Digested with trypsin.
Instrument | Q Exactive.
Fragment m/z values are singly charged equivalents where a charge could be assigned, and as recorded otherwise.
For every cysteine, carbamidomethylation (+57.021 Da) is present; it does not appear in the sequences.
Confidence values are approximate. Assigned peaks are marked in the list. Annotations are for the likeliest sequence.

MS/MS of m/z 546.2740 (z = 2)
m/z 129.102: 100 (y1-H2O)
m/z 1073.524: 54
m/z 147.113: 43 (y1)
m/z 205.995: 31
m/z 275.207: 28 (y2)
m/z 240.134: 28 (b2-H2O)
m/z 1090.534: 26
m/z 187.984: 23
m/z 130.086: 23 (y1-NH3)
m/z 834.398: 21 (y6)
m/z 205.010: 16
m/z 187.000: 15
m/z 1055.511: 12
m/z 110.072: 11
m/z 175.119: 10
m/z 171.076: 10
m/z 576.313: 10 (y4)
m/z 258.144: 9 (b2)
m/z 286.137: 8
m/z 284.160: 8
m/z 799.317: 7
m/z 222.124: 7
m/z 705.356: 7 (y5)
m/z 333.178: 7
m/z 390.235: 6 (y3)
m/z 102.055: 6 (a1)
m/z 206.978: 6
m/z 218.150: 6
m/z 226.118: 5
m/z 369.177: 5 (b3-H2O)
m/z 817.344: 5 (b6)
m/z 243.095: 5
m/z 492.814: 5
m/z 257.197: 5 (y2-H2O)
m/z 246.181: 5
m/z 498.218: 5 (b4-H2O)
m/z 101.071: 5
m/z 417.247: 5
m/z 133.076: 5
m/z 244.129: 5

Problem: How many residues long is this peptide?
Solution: The peptide is 8 residues long.

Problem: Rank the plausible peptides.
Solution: EKEEWDKK (confidence 0.99)

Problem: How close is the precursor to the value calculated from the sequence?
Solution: Taking 546.2720 as the calculated m/z, the error equals +3.6 ppm.